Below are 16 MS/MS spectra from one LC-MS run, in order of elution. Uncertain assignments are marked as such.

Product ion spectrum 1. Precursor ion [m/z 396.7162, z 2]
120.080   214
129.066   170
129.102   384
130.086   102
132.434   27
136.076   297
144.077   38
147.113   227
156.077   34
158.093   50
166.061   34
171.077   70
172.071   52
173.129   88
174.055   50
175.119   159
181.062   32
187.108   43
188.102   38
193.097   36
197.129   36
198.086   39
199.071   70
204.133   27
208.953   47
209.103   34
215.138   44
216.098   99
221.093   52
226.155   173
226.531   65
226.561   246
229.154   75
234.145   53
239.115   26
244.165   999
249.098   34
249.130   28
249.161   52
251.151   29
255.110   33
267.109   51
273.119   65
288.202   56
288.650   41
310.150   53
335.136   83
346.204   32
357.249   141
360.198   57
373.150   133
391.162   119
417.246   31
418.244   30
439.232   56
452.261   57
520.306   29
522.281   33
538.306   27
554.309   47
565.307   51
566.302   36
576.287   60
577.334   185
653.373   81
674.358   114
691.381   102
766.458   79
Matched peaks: 147.113 is y(1) +K, 244.165 is y(2) +P, 357.249 is y(3) +L, 577.334 is y(5) +GY, 691.381 is y(6) +N, 216.098 is b(2) +TN, 273.119 is b(3) +G, 129.102 is y(1)-H2O, 130.086 is y(1)-NH3, 226.155 is y(2)-H2O, 198.086 is b(2)-H2O, 199.071 is b(2)-NH3, 255.110 is b(3)-H2O, 188.102 is a(2), 144.077 is int NG-CO, 172.071 is int NG, 193.097 is int GY-CO, 221.093 is int GY, 335.136 is int NGY, 136.076 is Imm-Y
Top candidate: TNGYLPK, confident
Cleavage: one end was not made by the enzyme
Residues whose order the peaks leave open: none

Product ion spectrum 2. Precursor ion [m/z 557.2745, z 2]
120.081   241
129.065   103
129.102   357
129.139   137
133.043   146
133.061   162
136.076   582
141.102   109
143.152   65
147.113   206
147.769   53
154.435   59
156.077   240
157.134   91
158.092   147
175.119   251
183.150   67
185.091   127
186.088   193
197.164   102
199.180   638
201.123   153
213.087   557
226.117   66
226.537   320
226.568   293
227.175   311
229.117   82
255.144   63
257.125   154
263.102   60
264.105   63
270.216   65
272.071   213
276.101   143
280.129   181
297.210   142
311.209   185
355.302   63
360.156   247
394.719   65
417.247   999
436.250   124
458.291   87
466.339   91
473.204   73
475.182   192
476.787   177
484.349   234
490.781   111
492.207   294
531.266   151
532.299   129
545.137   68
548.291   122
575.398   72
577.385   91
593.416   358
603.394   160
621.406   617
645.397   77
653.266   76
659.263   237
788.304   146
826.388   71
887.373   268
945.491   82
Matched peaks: 156.077 is y(1) +H, 257.125 is y(2) +T, 473.204 is y(4) +DT, 659.263 is y(6) +GE, 788.304 is y(7) +E, 887.373 is y(8) +V, 227.175 is b(2) +II, 199.180 is a(2)
Top candidate: IIVEGEDTTH, fairly confident
Cleavage: one end was not made by the enzyme
Residues whose order the peaks leave open: G5-E6, D7-T8

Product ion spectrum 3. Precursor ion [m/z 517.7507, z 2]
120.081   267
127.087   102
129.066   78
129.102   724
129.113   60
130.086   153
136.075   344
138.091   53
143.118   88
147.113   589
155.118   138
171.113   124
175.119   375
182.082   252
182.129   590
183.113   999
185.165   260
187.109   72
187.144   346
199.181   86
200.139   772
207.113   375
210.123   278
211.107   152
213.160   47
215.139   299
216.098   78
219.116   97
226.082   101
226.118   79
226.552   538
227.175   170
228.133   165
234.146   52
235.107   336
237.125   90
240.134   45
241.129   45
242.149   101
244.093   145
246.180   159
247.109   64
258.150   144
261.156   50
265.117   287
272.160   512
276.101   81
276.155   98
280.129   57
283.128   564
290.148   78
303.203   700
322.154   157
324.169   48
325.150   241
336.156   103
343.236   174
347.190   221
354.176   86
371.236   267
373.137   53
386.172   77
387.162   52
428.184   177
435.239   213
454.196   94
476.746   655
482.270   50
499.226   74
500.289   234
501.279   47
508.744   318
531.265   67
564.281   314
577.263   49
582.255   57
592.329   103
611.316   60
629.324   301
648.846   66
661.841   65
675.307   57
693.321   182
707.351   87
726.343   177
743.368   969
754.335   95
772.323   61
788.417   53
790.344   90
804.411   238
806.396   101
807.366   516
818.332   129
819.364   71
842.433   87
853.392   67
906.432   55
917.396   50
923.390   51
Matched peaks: 175.119 is y(1) +R, 322.154 is y(2) +M[+15.9949], 435.239 is y(3) +L, 564.281 is y(4) +E, 693.321 is y(5) +E, 807.366 is y(6) +N, 906.432 is y(7) +V, 228.133 is b(2) +QV, 629.324 is y(5)-CH4SO, 675.307 is y(5)-H2O, 743.368 is y(6)-CH4SO, 790.344 is y(6)-NH3, 842.433 is y(7)-CH4SO, 210.123 is b(2)-H2O, 211.107 is b(2)-NH3, 324.169 is b(3)-H2O, 325.150 is b(3)-NH3, 454.196 is b(4)-NH3, 582.255 is b(5)-H2O, 200.139 is a(2), 508.744 is prec-H2O²⁺, 373.137 is int NEE, 129.113 is Imm-R
Top candidate: QVNEELM[+15.9949]R, confident
Cleavage: one end was not made by the enzyme
Residues whose order the peaks leave open: none

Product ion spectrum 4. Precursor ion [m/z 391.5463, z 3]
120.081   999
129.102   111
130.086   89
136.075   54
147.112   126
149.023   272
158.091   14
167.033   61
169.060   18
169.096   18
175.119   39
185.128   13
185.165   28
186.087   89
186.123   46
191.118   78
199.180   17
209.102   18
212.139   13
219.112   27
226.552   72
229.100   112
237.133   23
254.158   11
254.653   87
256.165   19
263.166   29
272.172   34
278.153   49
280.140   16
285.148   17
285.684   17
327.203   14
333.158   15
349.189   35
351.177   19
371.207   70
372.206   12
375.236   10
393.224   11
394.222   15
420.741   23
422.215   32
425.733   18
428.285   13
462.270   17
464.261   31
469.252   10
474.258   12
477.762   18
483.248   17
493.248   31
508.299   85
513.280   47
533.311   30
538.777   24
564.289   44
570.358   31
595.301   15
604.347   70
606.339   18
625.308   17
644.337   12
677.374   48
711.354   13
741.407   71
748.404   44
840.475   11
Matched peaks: 147.112 is y(1) +K, 278.153 is y(2) +M, 349.189 is y(3) +A, 462.270 is y(4) +L, 533.311 is y(5) +A, 604.347 is y(6) +A, 741.407 is y(7) +H, 371.207 is y(7)²⁺, 840.475 is y(8) +V, 420.741 is y(8)²⁺, 477.762 is y(9)²⁺ +N, 513.280 is y(10)²⁺ +A, 219.112 is b(2) +FA, 333.158 is b(3) +N, 285.148 is b(5)²⁺ +VH, 711.354 is b(7) +AA, 129.102 is y(1)-H2O, 130.086 is y(1)-NH3, 469.252 is y(9)-NH3²⁺, 191.118 is a(2), 158.091 is int AN-CO, 185.128 is int AL, 186.087 is int AN, 209.102 is int HA, 237.133 is int VH, 256.165 is int AAL, 280.140 is int HAA, 327.203 is int AALA, 351.177 is int NVH, 393.224 is int HAAL, 422.215 is int ANVH, 120.081 is Imm-F
Top candidate: FANVHAALAMK, confident
Cleavage: one end was not made by the enzyme
Residues whose order the peaks leave open: none

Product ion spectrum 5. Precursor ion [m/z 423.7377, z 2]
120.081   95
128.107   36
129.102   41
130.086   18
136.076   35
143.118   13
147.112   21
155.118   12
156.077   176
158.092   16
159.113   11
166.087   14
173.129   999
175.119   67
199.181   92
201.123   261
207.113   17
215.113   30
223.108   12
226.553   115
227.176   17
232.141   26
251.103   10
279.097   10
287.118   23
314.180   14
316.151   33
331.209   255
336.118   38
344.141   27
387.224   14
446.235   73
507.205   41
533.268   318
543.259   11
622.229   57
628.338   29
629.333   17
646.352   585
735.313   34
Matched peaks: 175.119 is y(1) +R, 232.141 is y(2) +G, 331.209 is y(3) +V, 446.235 is y(4) +D, 533.268 is y(5) +S, 646.352 is y(6) +L, 201.123 is b(2) +SI, 158.092 is y(1)-NH3, 215.113 is y(2)-NH3, 314.180 is y(3)-NH3, 628.338 is y(6)-H2O, 173.129 is a(2), 199.181 is int IL-CO, 227.176 is int IL, 316.151 is int LSD
Top candidate: SILSDVGR, confident
Cleavage: one end was not made by the enzyme
Residues whose order the peaks leave open: S1-I2

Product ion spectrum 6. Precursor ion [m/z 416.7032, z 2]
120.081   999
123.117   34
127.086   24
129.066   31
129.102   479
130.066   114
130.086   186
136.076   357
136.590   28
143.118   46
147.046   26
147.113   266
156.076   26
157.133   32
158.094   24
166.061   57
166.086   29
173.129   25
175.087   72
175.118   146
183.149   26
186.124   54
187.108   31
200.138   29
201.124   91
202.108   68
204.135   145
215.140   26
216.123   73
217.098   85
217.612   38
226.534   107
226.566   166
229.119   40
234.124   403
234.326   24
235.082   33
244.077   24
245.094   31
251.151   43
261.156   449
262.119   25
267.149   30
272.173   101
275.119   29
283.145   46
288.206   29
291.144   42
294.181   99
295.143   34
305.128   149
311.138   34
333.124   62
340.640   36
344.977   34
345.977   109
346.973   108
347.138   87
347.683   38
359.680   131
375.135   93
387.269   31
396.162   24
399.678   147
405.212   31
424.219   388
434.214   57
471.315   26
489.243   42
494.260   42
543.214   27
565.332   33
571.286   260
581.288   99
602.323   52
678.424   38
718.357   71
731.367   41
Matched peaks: 147.113 is y(1) +K, 204.135 is y(2) +G, 261.156 is y(3) +G, 424.219 is y(4) +Y, 571.286 is y(5) +F, 718.357 is y(6) +F, 359.680 is y(6)²⁺, 262.119 is b(2) +NF, 129.102 is y(1)-H2O, 130.086 is y(1)-NH3, 186.124 is y(2)-H2O, 187.108 is y(2)-NH3, 245.094 is b(2)-NH3, 234.124 is a(2), 267.149 is int FF-CO, 283.145 is int FY-CO, 295.143 is int FF, 311.138 is int FY, 120.081 is Imm-F, 136.076 is Imm-Y
Top candidate: NFFYGGK, confident
Cleavage: one end was not made by the enzyme
Residues whose order the peaks leave open: none

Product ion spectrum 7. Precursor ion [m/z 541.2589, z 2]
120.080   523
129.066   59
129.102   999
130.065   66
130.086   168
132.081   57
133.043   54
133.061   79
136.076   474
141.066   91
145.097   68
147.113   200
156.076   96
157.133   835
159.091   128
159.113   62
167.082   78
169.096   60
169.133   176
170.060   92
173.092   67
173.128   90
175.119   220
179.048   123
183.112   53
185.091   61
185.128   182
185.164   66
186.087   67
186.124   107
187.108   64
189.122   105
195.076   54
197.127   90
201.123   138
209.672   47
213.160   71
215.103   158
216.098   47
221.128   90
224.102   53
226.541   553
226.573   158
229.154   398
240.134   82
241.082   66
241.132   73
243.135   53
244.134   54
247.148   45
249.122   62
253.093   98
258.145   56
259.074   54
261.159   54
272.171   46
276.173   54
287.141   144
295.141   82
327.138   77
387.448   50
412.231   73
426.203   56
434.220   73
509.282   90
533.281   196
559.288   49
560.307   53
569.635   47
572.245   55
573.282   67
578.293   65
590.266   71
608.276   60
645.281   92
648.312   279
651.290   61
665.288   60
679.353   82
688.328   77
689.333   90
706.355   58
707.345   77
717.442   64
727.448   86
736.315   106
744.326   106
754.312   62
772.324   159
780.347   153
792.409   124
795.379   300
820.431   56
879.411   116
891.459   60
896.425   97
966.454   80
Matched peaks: 175.119 is y(1) +R, 434.220 is y(3) +C[+57.0215]V, 533.281 is y(4) +V, 795.379 is y(6) +FD, 896.425 is y(7) +T, 186.087 is b(3) +GGA, 879.411 is y(7)-NH3, 120.080 is Imm-F, 133.043 is Imm-C(cam)
Top candidate: GGATFDVC[+57.0215]VR, leaning

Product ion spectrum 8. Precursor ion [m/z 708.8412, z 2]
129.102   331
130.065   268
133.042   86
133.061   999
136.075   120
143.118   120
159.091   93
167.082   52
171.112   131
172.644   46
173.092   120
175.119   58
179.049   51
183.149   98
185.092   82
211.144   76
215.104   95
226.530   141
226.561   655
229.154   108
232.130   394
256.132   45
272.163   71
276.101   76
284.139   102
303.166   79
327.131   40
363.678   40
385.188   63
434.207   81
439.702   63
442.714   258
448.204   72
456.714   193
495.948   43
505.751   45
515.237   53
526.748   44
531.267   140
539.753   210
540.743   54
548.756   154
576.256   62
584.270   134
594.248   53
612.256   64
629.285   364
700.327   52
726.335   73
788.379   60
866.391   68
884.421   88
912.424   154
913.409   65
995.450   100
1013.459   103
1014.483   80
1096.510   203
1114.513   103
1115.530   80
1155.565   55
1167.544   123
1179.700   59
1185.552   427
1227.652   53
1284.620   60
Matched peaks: 133.061 is y(1) +N, 232.130 is y(2) +V, 788.379 is y(7), 303.166 is b(3) +KSS, 515.237 is b(5) +PD, 629.285 is b(6) +N, 726.335 is b(7) +P, 363.678 is b(7)²⁺, 912.424 is b(8) +W, 456.714 is b(8)²⁺, 1013.459 is b(9) +T, 1114.513 is b(10) +T, 1185.552 is b(11) +A, 1284.620 is b(12) +V, 215.104 is y(2)-NH3, 884.421 is y(8)-H2O, 612.256 is b(6)-NH3, 448.204 is b(8)-NH3²⁺, 995.450 is b(9)-H2O, 1096.510 is b(10)-H2O, 548.756 is b(10)-H2O²⁺, 1167.544 is b(11)-H2O, 584.270 is b(11)-H2O²⁺, 700.327 is prec-NH3²⁺, 143.118 is int AV-CO, 167.082 is int SP-H2O, 171.112 is int AV, 173.092 is int TA, 185.092 is int SP, 284.139 is int PW, 327.131 is int PDN, 385.188 is int PWT, 159.091 is Imm-W
Top candidate: KSSPDNPWTTAVN, confident
Cleavage: one end was not made by the enzyme
Residues whose order the peaks leave open: K1-S3, P4-D5

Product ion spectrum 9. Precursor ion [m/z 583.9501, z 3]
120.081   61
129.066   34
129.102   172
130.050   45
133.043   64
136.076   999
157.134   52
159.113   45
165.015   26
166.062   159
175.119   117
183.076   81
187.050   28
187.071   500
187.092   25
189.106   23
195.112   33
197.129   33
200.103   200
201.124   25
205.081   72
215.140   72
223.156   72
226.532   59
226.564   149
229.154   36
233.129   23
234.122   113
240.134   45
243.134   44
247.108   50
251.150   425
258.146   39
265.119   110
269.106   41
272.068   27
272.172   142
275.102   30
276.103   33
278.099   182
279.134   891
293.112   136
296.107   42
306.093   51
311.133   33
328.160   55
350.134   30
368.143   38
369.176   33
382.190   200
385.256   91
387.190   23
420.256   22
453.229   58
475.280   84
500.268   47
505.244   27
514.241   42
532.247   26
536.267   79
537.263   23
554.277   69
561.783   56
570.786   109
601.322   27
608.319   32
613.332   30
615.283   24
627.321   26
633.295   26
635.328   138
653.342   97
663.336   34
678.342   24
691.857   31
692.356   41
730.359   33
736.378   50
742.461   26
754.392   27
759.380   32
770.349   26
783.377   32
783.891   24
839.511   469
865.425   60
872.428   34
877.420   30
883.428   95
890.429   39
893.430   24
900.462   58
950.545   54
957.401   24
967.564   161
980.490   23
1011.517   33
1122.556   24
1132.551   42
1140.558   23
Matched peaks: 205.081 is y(2) +EG, 368.143 is y(3) +Y, 251.150 is b(2) +IH, 382.190 is b(3) +M, 453.229 is b(4) +A, 554.277 is b(5) +T, 653.342 is b(6) +V, 754.392 is b(7) +T, 883.428 is b(8) +E, 1011.517 is b(9) +K, 1140.558 is b(10) +E, 570.786 is b(10)²⁺, 627.321 is b(11)²⁺ +I, 691.857 is b(12)²⁺ +E, 187.071 is y(2)-H2O, 350.134 is y(3)-H2O, 536.267 is b(5)-H2O, 635.328 is b(6)-H2O, 736.378 is b(7)-H2O, 865.425 is b(8)-H2O, 1122.556 is b(10)-H2O, 561.783 is b(10)-H2O²⁺, 223.156 is a(2), 500.268 is int EKEI, 136.076 is Imm-Y, 692.356 is b(12)²⁺ isotope
Top candidate: IHMATVTEKEIEYEG, confident
Cleavage: one end was not made by the enzyme
Residues whose order the peaks leave open: I1-H2, E14-G15

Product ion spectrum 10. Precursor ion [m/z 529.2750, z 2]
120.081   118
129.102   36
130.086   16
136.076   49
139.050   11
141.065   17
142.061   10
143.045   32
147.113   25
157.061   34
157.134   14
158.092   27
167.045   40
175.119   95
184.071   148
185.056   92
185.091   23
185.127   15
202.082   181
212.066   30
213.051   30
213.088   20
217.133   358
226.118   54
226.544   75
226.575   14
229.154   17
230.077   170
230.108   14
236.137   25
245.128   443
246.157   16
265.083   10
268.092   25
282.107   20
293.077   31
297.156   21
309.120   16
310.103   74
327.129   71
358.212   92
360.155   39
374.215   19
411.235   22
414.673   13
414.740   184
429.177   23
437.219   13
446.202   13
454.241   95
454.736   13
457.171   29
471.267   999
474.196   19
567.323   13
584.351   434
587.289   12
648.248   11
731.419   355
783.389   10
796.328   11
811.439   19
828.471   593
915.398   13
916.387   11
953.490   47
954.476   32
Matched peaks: 175.119 is y(1) +R, 246.157 is y(2) +A, 374.215 is y(3) +Q, 471.267 is y(4) +P, 236.137 is y(4)²⁺, 584.351 is y(5) +L, 731.419 is y(6) +F, 828.471 is y(7) +P, 414.740 is y(7)²⁺, 230.077 is b(2) +ND, 327.129 is b(3) +P, 474.196 is b(4) +F, 158.092 is y(1)-NH3, 454.241 is y(4)-NH3, 567.323 is y(5)-NH3, 811.439 is y(7)-NH3, 212.066 is b(2)-H2O, 213.051 is b(2)-NH3, 309.120 is b(3)-H2O, 310.103 is b(3)-NH3, 457.171 is b(4)-NH3, 202.082 is a(2), 446.202 is a(4), 185.091 is int DP-CO, 213.088 is int DP, 217.133 is int PF-CO, 226.118 is int PQ, 245.128 is int PF, 297.156 is int PQA, 358.212 is int PFL, 360.155 is int DPF, 120.081 is Imm-F
Top candidate: NDPFLPQAR, confident
Cleavage: one end was not made by the enzyme
Residues whose order the peaks leave open: N1-D2

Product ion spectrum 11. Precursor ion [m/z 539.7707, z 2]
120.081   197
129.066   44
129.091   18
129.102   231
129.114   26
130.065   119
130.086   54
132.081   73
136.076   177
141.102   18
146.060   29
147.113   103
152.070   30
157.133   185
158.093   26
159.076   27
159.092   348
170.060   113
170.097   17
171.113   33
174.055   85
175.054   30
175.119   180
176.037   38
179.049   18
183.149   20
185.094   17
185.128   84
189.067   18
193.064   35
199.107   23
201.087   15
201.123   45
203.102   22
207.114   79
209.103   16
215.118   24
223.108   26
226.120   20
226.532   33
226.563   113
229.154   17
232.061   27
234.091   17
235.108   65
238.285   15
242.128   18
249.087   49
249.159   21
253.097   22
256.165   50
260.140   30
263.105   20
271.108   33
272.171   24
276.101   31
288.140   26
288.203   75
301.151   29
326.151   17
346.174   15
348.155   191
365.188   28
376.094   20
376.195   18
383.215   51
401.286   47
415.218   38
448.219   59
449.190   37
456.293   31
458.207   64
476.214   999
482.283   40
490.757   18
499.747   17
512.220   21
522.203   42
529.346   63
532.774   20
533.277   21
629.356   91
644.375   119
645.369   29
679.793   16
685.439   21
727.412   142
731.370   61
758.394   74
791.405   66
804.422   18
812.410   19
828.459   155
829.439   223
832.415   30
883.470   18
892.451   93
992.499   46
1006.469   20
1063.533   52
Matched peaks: 175.119 is y(1) +R, 288.203 is y(2) +L, 401.286 is y(3) +I, 529.346 is y(4) +Q, 644.375 is y(5) +D, 791.405 is y(6) +M[+15.9949], 892.451 is y(7) +T, 288.140 is b(2) +WT, 158.093 is y(1)-NH3, 727.412 is y(6)-CH4SO, 828.459 is y(7)-CH4SO, 260.140 is a(2), 129.114 is Imm-R, 159.092 is Imm-W
Top candidate: WTM[+15.9949]DQILR, confident
Cleavage: one end was not made by the enzyme
Residues whose order the peaks leave open: none

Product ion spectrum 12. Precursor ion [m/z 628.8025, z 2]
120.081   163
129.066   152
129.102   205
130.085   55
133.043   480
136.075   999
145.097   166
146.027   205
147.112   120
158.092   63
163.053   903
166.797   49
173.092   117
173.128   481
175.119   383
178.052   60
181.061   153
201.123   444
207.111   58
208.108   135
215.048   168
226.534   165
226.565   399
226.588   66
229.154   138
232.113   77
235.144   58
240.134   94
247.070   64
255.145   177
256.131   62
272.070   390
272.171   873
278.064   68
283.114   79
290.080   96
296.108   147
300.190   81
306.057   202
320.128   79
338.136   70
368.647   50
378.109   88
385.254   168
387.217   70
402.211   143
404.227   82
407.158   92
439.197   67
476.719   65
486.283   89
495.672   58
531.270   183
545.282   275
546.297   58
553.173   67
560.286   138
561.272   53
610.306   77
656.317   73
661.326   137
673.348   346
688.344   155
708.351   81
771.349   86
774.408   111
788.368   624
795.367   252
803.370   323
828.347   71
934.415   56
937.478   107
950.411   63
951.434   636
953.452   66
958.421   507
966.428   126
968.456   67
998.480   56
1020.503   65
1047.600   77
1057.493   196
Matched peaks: 147.112 is y(1) +K, 404.227 is y(3) +WA, 661.326 is y(5) +EQ, 774.408 is y(6) +I, 937.478 is y(7) +Y, 173.092 is b(2) +TA, 320.128 is b(3) +M[+15.9949], 129.102 is y(1)-H2O, 130.085 is y(1)-NH3, 201.123 is y(2)-NH3, 145.097 is a(2), 136.075 is Imm-Y
Top candidate: TAM[+15.9949]YIEQWAK, leaning

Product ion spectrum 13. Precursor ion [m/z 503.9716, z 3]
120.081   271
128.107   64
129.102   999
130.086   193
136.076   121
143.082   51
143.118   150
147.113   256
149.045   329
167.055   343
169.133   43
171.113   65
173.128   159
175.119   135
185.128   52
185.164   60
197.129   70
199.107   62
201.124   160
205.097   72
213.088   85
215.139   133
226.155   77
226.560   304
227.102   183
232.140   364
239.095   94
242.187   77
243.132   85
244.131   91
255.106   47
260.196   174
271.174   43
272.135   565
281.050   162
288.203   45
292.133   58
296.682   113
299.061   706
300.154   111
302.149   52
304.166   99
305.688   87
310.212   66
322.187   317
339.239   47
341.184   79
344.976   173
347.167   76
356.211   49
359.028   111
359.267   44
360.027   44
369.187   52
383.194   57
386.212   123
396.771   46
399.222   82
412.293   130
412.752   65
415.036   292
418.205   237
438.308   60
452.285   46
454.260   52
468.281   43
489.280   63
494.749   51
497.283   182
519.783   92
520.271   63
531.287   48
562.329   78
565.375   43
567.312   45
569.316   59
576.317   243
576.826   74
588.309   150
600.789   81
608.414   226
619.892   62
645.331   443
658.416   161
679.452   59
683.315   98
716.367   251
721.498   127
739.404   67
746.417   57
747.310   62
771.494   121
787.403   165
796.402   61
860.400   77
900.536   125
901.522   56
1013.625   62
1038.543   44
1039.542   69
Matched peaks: 175.119 is y(1) +R, 232.140 is y(2) +G, 347.167 is y(3) +D, 418.205 is y(4) +A, 531.287 is y(5) +I, 588.309 is y(6) +G, 645.331 is y(7) +G, 716.367 is y(8) +A, 787.403 is y(9) +A, 171.113 is b(2) +AV, 412.293 is b(4) +KI, 608.414 is b(6) +PV, 721.498 is b(7) +I, 396.771 is b(8)²⁺ +A, 452.285 is b(10)-NH3²⁺, 143.118 is a(2)
Top candidate: AVKIPVIAAGGIADGR via the M+2 peak, confident
Residues whose order the peaks leave open: A1-V2, K3-I4, P5-V6

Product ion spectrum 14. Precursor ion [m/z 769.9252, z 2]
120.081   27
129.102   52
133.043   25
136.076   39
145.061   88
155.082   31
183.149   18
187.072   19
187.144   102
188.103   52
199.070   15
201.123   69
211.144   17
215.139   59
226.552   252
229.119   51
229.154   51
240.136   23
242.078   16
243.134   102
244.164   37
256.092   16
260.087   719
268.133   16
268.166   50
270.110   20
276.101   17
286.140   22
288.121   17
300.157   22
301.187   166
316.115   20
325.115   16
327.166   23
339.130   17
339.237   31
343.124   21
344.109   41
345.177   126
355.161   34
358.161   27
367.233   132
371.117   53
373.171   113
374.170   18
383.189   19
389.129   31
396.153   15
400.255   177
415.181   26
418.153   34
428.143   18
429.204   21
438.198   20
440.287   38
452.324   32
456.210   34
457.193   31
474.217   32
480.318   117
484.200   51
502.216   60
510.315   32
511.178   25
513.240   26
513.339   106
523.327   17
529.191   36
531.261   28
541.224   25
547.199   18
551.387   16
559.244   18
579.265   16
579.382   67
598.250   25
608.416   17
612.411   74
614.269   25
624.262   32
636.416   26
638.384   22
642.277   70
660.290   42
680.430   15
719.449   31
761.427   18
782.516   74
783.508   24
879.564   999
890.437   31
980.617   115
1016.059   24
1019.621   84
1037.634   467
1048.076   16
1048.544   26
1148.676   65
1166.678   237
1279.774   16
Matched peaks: 244.164 is y(2) +PK, 301.187 is y(3) +G, 400.255 is y(4) +V, 513.339 is y(5) +I, 612.411 is y(6) +V, 782.516 is y(8) +GI, 879.564 is y(9) +P, 440.287 is y(9)²⁺, 980.617 is y(10) +T, 1037.634 is y(11) +G, 1166.678 is y(12) +E, 1279.774 is y(13) +L, 145.061 is b(2) +SG, 260.087 is b(3) +D, 373.171 is b(4) +L, 502.216 is b(5) +E, 660.290 is b(7) +GT, 129.102 is y(1)-H2O, 1019.621 is y(11)-H2O, 510.315 is y(11)-H2O²⁺, 1148.676 is y(12)-H2O, 242.078 is b(3)-H2O, 355.161 is b(4)-H2O, 484.200 is b(5)-H2O, 541.224 is b(6)-H2O, 642.277 is b(7)-H2O, 345.177 is a(4), 474.217 is a(5), 155.082 is int PG, 187.072 is int EG, 201.123 is int DL-CO, 215.139 is int LE-CO, 229.119 is int DL, 243.134 is int LE, 268.166 is int PGI, 270.110 is int EGT-H2O, 286.140 is int GDL, 288.121 is int EGT, 300.157 is int LEG, 358.161 is int DLE, 367.233 is int PGIV, 415.181 is int GDLE, 480.318 is int PGIVI, 579.382 is int PGIVIV
Top candidate: SGDLEGTPGIVIVGPK, tentative; alternatively SGDIEGTPGIVIVGPK, tentative

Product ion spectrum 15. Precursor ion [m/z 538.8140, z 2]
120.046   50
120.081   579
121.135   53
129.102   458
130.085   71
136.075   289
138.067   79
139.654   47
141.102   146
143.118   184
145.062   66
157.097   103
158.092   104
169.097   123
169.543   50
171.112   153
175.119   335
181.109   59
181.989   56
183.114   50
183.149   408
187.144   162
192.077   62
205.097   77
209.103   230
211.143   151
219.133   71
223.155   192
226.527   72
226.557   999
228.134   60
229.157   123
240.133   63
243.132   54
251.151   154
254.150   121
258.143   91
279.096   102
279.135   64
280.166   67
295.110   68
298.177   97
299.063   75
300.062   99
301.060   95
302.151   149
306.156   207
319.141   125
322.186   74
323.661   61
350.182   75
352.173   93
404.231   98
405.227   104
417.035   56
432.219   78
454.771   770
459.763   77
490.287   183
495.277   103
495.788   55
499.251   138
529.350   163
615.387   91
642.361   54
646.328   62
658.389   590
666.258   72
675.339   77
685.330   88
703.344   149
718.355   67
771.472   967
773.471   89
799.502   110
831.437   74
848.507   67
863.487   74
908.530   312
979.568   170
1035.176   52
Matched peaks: 175.119 is y(1) +R, 529.350 is y(4) +QLL, 658.389 is y(5) +E, 771.472 is y(6) +L, 908.530 is y(7) +H, 454.771 is y(7)²⁺, 979.568 is y(8) +A, 490.287 is y(8)²⁺, 169.097 is b(2) +PA, 306.156 is b(3) +H, 158.092 is y(1)-NH3, 141.102 is a(2), 322.186 is int AHL
Top candidate: PAHLEQLLR, confident
Cleavage: one end was not made by the enzyme
Residues whose order the peaks leave open: Q6-L8

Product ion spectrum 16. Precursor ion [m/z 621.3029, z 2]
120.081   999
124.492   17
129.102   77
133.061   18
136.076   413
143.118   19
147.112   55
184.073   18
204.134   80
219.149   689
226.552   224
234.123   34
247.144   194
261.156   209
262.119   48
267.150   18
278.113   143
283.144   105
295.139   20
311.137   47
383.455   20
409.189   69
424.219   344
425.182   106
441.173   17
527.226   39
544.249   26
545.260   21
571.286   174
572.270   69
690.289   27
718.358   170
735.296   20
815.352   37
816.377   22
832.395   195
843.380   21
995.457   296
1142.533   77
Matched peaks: 147.112 is y(1) +K, 204.134 is y(2) +G, 261.156 is y(3) +G, 424.219 is y(4) +Y, 571.286 is y(5) +F, 718.358 is y(6) +F, 832.395 is y(7) +N, 995.457 is y(8) +Y, 1142.533 is y(9) +F, 247.144 is b(2) +VF, 129.102 is y(1)-H2O, 219.149 is a(2), 234.123 is int NF-CO, 262.119 is int NF, 278.113 is int YN, 283.144 is int FY-CO, 311.137 is int FY, 409.189 is int NFF, 425.182 is int FYN, 120.081 is Imm-F, 136.076 is Imm-Y
Top candidate: VFYNFFYGGK, confident
Cleavage: one end was not made by the enzyme
Residues whose order the peaks leave open: none

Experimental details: organism=Fervidobacterium changbaicum. Recorded for this sample: strain: CBS-1; genome: CP026721. The proteins underwent trypsin digestion. Acquisition was done on Orbitrap Exploris 480.